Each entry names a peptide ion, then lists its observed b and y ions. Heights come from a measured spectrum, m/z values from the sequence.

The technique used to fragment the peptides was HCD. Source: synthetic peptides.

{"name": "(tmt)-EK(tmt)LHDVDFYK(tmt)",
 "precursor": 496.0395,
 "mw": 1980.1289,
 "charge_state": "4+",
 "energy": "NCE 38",
 "mass": [270.173, 322.876, 358.739, 361.218, 376.276, 394.241, 415.281, 432.583, 483.810, 539.339, 541.324, 590.858, 648.372, 686.407, 721.906, 801.434, 803.438, 900.503],
 "intensity": [30, 210, 130, 999, 739, 60, 679, 569, 270, 559, 749, 50, 539, 160, 20, 140, 10, 10],
 "ion": ["y2^2", "b4^3", "b2^2", "b5^3", "y1", "b6^3", "b3^2", "b7^3", "b4^2", "y2", "b5^2", "b6^2", "b7^2", "y3", "b8^2", "y4", "b9^2", "y5"]}

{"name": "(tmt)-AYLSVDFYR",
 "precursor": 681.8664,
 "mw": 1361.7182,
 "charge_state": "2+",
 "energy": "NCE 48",
 "mass": [175.119, 301.207, 338.182, 464.271, 485.251, 577.355, 600.278, 664.387, 786.378, 878.482],
 "intensity": [999, 829, 160, 839, 819, 480, 70, 430, 80, 380],
 "ion": ["y1", "b1", "y2", "b2", "y3", "b3", "y4", "b4", "y6", "b6"]}

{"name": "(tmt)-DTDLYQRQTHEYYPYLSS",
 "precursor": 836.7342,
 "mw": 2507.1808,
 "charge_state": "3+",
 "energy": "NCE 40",
 "mass": [106.050, 193.082, 306.166, 345.197, 446.245, 561.272, 566.282, 625.322, 674.356, 675.846, 744.376, 808.897, 837.419, 890.429, 965.478, 971.960, 1020.487, 1121.579, 1350.685],
 "intensity": [80, 230, 20, 400, 70, 999, 30, 170, 300, 589, 579, 689, 160, 240, 70, 90, 10, 20, 20],
 "ion": ["y1", "y2", "y3", "b1", "b2", "b3", "y5", "b8^2", "b4", "b9^2", "b10^2", "b11^2", "b5", "b12^2", "b6", "b13^2", "b14^2", "b7", "b9"]}

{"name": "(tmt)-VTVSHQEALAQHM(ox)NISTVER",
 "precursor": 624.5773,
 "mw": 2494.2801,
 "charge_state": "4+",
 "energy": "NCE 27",
 "mass": [175.119, 377.226, 441.256, 483.240, 505.777, 510.946, 541.296, 551.769, 559.958, 591.310, 597.838, 597.972, 616.387, 627.307, 633.356, 635.667, 651.317, 697.385, 704.394, 707.859, 743.378, 753.446, 807.899, 818.437, 871.928, 965.472],
 "intensity": [200, 799, 999, 200, 799, 599, 799, 400, 799, 999, 400, 799, 400, 200, 599, 599, 200, 799, 200, 200, 400, 400, 799, 599, 400, 200],
 "ion": ["y1", "b5^2", "b6^2", "y8^2", "b7^2", "b12^3", "b8^2", "y9^2", "b13^3", "y5", "b9^2", "b14^3", "b4", "y16^3", "b10^2", "b15^3", "y11^2", "b11^2", "y6", "y12^2", "y13^2", "b5", "y14^2", "y7", "y15^2", "y8"]}

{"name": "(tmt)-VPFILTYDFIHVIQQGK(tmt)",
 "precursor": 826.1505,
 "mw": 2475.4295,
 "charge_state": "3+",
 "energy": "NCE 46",
 "mass": [329.239, 376.276, 426.291, 433.297, 561.356, 573.360, 686.444, 689.414, 799.528, 802.498, 900.576, 901.567, 1038.626, 1178.666, 1325.734],
 "intensity": [999, 320, 80, 460, 330, 500, 759, 280, 340, 350, 140, 200, 50, 340, 70],
 "ion": ["b1", "y1", "b2", "y2", "y3", "b3", "b4", "y4", "b5", "y5", "b6", "y6", "y7", "b8", "b9"]}

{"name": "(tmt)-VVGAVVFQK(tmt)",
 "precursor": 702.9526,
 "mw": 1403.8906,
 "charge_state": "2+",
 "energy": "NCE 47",
 "mass": [329.239, 376.276, 428.307, 485.328, 504.334, 556.366, 651.403, 655.434, 750.471, 754.502, 849.540, 977.598],
 "intensity": [999, 470, 320, 539, 190, 899, 230, 450, 90, 180, 20, 30],
 "ion": ["b1", "y1", "b2", "b3", "y2", "b4", "y3", "b5", "y4", "b6", "y5", "y7"]}

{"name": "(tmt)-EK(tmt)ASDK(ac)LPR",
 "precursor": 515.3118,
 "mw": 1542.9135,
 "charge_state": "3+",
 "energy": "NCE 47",
 "mass": [175.119, 272.172, 358.739, 359.213, 385.256, 394.258, 437.774, 495.287, 555.361, 580.340, 593.361, 636.882, 670.388, 757.420, 828.457, 989.567],
 "intensity": [380, 350, 60, 170, 80, 40, 60, 999, 699, 220, 70, 20, 60, 90, 100, 60],
 "ion": ["y1", "y2", "b2^2", "b1", "y3", "b3^2", "b4^2", "b5^2", "y4", "b6^2", "y8^2", "b7^2", "y5", "y6", "y7", "b5"]}

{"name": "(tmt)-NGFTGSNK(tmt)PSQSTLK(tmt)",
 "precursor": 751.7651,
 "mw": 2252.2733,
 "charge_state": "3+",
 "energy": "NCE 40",
 "mass": [344.213, 376.276, 401.235, 489.360, 548.303, 590.407, 632.856, 649.351, 677.440, 706.372, 788.928, 793.404, 802.972, 805.498, 832.444, 853.496, 882.968, 892.530, 907.447, 939.510, 955.541, 989.583],
 "intensity": [410, 999, 290, 250, 230, 180, 250, 140, 270, 180, 90, 140, 70, 90, 200, 100, 100, 110, 320, 100, 100, 919],
 "ion": ["b1", "y1", "b2", "y2", "b3", "y3", "b8^2", "b4", "y4", "b5", "b11^2", "b6", "y11^2", "y5", "b12^2", "y12^2", "b13^2", "y6", "b7", "b14^2", "y14^2", "y7"]}

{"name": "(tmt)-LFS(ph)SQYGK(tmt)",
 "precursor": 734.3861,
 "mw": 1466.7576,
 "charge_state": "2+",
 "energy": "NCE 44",
 "mass": [343.254, 376.276, 433.297, 490.323, 596.361, 724.419, 811.451],
 "intensity": [999, 300, 500, 260, 360, 70, 90],
 "ion": ["b1", "y1", "y2", "b2", "y3", "y4", "y5"]}